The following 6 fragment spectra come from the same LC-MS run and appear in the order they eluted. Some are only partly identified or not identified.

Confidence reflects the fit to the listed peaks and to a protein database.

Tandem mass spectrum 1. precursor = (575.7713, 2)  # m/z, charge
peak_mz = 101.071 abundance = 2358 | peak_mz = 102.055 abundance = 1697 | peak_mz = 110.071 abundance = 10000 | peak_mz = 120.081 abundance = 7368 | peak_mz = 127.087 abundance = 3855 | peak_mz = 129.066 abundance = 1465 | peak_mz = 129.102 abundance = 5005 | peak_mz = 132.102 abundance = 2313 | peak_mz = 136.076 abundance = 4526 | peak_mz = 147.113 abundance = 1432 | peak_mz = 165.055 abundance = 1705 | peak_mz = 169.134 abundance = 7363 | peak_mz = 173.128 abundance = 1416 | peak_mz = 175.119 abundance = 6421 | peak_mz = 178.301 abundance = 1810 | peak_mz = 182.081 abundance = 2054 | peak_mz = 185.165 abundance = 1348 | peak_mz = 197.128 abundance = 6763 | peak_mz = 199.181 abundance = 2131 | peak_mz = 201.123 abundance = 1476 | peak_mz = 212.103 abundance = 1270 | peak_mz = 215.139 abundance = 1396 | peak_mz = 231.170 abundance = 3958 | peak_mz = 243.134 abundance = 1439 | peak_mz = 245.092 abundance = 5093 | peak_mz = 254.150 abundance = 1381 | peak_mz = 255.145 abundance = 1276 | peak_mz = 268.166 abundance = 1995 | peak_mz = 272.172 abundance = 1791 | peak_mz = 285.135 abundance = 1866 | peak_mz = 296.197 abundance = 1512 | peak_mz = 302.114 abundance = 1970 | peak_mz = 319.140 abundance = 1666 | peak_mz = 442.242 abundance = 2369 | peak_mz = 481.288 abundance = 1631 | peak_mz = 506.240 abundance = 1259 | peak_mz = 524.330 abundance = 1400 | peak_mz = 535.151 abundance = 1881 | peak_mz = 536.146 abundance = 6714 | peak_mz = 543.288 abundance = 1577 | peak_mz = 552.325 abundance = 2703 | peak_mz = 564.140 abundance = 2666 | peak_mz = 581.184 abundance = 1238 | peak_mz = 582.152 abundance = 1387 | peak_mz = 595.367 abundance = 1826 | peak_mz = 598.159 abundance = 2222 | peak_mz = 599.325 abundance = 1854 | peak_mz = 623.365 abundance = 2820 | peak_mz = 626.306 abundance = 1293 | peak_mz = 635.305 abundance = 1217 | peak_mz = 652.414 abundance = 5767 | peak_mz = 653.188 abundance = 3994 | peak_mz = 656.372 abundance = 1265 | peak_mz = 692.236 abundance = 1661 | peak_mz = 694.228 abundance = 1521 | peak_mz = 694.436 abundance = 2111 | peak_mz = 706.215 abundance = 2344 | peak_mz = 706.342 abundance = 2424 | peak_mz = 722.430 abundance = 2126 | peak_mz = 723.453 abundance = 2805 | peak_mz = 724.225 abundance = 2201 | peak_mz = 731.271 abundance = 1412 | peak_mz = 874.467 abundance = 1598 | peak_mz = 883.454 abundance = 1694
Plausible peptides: none found

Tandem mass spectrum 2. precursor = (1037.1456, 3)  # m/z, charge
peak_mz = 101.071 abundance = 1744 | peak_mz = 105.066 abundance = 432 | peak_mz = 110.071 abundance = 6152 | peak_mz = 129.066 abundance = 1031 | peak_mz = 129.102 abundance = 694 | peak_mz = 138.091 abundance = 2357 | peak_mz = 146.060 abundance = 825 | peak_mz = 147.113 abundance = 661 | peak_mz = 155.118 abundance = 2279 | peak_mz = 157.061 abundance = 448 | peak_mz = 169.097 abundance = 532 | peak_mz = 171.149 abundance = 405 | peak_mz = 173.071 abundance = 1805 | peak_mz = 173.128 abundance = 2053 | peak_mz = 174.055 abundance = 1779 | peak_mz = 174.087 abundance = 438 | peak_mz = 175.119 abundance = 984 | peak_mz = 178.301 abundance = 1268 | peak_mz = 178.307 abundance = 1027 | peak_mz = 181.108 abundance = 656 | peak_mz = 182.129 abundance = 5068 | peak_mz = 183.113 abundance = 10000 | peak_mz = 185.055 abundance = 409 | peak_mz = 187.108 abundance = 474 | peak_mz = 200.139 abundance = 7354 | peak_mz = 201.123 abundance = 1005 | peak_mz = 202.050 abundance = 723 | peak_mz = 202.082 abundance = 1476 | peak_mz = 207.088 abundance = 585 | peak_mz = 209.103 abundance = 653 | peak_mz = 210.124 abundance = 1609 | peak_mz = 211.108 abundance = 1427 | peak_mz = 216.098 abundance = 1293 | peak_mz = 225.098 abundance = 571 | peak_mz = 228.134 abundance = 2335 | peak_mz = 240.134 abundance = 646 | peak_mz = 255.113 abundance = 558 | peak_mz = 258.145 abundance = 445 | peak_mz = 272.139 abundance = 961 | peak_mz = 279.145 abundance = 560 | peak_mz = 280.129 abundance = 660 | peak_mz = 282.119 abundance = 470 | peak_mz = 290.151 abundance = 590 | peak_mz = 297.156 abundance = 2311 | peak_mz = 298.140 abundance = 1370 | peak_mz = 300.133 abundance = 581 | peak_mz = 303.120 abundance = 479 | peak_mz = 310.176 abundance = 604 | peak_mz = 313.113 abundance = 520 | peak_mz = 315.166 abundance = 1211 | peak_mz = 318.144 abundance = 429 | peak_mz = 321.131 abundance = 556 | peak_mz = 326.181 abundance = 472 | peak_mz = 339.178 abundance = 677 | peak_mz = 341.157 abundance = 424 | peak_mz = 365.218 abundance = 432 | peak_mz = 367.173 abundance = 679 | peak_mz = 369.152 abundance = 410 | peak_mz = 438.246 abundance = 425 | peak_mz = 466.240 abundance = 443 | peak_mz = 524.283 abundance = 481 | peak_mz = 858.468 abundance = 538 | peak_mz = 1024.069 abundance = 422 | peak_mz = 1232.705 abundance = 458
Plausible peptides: unknown

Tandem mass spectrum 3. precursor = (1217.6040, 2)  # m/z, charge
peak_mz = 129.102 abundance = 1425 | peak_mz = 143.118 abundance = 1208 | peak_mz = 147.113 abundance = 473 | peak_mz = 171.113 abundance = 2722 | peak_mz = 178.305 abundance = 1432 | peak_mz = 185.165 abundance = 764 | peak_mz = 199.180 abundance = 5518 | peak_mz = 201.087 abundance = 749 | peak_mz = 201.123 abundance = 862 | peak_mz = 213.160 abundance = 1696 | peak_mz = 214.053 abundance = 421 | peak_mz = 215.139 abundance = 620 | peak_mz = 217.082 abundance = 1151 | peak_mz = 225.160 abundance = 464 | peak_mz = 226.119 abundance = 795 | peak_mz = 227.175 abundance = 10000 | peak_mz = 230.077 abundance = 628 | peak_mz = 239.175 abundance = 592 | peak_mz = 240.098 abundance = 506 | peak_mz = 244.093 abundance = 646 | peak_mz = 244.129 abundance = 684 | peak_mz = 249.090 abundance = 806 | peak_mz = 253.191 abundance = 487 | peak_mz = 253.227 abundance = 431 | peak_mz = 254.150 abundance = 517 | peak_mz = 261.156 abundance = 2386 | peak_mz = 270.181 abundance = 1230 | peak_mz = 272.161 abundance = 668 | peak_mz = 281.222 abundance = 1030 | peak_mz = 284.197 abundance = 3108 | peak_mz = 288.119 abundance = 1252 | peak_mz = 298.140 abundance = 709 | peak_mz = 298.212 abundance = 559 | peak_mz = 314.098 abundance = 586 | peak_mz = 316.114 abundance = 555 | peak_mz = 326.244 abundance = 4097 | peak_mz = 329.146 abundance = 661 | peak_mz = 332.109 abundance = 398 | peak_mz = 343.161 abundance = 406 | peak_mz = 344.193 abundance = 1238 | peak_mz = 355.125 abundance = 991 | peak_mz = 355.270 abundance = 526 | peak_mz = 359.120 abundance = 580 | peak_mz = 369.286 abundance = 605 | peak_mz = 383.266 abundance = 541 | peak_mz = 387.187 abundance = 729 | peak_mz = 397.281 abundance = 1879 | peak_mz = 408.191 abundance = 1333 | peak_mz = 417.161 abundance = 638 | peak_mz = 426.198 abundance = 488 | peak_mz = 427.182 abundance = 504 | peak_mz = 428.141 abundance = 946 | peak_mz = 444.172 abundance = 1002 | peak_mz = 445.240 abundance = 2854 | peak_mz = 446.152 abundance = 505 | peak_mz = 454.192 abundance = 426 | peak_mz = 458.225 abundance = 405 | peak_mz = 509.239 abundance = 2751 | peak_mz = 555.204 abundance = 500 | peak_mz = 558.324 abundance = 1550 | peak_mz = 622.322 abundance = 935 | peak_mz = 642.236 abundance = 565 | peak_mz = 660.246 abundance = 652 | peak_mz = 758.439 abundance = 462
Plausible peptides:
* LLVAVTDAEQDVNDESIITM[Oxidation]NK | 90%
Elemental formula: C102H172N26O40S; Precursor error: -0.4 ppm; Backbone bonds with an ion: 8 of 21; Protein's organism: Scylla paramamosain
Ions assigned: 227.175 b2 | 199.180 a2 | 326.244 b3 | 284.197 internal LVA | 445.240 y4-64 | 509.239 y4 | 261.156 y2 | 397.281 b4 | 558.324 y5-64 | 129.102 y1-18 | 408.191 y3 | 288.119 internal TDA | 344.193 y3-64 | 270.181 internal VAV | 444.172 internal DAEQ | 622.322 y5 | 387.187 internal AVTD | 244.129 y2-17 | 272.161 internal AVT | 329.146 internal AEQ | 417.161 internal TDAE | 369.286 a4 | 314.098 internal DES-18 | 359.120 internal NDE | 316.114 internal DAE | 383.266 internal LVAV | 254.150 internal AVT-18 | 446.152 internal NDES | 147.113 y1 | 758.439 y7-64 | 343.161 internal QDV | 332.109 internal DES

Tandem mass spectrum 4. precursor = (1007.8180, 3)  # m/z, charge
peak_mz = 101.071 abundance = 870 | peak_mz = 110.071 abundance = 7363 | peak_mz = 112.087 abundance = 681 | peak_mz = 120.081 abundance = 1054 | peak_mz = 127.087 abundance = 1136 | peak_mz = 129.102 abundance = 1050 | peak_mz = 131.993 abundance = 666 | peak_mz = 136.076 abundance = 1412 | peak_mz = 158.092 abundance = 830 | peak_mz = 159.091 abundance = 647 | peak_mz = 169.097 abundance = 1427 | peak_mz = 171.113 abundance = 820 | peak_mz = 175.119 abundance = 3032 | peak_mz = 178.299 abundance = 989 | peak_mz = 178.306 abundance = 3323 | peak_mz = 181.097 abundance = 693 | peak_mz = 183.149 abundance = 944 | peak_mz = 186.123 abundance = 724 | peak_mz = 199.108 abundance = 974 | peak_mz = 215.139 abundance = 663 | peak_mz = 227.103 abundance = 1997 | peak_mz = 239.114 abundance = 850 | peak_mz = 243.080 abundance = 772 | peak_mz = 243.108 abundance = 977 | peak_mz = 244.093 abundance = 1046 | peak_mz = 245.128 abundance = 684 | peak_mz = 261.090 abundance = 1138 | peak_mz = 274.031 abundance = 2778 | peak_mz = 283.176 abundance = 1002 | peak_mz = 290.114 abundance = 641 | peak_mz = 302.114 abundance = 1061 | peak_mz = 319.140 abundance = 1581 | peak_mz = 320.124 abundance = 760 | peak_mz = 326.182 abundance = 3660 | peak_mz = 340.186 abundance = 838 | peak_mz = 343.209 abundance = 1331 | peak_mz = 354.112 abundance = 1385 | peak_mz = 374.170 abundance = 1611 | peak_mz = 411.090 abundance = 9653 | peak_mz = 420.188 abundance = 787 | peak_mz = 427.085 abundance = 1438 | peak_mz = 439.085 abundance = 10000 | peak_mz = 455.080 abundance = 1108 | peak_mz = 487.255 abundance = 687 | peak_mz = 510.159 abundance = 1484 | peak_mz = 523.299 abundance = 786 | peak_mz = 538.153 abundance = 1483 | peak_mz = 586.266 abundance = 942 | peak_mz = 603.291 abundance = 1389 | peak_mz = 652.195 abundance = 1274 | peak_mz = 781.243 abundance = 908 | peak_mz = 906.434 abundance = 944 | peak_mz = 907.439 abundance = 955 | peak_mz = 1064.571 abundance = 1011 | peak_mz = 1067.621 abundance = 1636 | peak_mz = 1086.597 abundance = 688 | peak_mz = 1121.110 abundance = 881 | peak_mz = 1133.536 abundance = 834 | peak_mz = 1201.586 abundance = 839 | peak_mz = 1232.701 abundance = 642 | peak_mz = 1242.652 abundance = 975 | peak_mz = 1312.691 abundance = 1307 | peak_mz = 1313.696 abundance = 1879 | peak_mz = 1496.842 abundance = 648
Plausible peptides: unidentified

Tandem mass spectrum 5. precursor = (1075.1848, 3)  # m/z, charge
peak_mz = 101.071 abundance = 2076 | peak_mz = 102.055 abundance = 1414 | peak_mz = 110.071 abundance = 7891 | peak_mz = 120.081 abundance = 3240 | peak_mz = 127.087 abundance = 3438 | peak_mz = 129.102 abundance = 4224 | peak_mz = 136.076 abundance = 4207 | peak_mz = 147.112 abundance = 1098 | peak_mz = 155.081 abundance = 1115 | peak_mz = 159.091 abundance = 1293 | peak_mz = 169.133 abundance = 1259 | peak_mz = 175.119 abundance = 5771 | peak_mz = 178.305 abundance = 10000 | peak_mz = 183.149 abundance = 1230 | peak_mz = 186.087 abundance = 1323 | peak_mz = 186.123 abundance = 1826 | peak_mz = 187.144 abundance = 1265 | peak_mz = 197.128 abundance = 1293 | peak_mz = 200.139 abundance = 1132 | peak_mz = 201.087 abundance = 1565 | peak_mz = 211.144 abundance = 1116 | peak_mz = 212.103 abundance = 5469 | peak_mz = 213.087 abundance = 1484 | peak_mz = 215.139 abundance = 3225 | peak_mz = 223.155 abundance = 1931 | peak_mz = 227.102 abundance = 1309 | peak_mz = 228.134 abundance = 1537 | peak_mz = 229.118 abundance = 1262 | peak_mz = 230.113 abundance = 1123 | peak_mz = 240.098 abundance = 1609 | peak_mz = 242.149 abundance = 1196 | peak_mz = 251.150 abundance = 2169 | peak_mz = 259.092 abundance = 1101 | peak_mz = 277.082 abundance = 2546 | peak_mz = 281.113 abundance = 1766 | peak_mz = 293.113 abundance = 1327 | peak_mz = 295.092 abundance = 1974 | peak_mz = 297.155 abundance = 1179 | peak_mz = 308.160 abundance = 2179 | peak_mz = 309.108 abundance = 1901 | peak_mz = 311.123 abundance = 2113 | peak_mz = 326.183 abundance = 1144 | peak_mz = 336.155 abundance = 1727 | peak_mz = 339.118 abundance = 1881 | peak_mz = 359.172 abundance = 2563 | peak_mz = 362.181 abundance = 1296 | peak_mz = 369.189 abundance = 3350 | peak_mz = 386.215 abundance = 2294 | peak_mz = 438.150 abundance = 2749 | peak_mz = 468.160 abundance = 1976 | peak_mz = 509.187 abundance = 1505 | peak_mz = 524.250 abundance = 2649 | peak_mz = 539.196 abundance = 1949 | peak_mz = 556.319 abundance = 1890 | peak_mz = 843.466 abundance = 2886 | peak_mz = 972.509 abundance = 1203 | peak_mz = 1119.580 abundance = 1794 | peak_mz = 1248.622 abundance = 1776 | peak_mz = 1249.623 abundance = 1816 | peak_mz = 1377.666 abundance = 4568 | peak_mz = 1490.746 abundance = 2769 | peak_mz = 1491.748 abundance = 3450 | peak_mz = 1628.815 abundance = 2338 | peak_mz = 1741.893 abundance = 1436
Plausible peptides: no peptide assigned

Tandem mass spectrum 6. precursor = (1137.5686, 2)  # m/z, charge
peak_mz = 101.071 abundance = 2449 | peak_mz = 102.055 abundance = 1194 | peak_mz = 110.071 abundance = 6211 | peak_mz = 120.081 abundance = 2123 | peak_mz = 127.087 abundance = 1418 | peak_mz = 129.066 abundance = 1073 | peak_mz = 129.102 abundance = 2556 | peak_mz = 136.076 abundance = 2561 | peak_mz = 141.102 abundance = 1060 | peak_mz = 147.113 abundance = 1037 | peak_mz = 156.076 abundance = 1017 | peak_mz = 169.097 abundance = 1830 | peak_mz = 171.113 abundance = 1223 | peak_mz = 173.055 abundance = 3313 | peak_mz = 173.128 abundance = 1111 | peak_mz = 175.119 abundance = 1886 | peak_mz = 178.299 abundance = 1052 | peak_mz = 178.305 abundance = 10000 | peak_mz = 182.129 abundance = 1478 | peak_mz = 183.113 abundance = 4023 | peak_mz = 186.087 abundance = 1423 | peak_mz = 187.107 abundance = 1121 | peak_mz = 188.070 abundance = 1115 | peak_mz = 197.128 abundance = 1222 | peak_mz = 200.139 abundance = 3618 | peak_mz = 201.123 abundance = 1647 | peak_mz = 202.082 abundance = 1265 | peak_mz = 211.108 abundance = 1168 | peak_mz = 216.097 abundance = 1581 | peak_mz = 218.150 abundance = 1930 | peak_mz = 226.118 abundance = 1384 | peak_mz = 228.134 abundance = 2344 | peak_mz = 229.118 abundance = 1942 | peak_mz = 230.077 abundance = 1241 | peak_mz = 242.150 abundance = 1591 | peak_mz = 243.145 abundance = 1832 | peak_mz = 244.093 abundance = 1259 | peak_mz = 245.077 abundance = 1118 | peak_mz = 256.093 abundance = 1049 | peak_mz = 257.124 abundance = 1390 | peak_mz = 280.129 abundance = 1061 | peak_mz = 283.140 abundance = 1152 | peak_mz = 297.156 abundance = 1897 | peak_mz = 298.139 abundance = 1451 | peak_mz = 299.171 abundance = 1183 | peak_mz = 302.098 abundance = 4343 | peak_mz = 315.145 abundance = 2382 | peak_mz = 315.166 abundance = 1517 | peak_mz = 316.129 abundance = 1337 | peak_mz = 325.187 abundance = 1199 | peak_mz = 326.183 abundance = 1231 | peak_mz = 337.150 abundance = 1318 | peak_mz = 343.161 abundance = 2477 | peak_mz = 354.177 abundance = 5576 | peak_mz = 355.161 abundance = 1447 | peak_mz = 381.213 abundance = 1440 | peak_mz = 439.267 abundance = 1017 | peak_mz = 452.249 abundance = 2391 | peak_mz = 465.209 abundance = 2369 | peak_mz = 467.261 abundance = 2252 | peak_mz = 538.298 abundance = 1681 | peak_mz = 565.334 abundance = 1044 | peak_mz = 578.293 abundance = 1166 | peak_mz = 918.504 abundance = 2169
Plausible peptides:
* GDEVADSVNDLIQPAGQIAYAK | 80%
Ions assigned: 302.098 b3 | 200.139 y2-18 | 173.055 b2 | 136.076 imm Y | 129.102 y1-18 | 101.071 imm Q | 452.249 y4 | 918.504 y9 | 218.150 y2 | 201.123 y2-17 | 381.213 y3 | 102.055 imm E | 565.334 y5 | 147.113 y1

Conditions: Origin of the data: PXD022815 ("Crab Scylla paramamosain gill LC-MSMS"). The biological material was derived from Scylla paramamosain. Label-free proteomics of mud crab gills to study responses to low (5 ppt) and high (33 ppt) salinity compared with 25 ppt control, after 6 hours and 10 days of exposure. Three individuals per group were sampled. Proteins were digested with trypsin. Acquired on Orbitrap Fusion Lumos with HCD.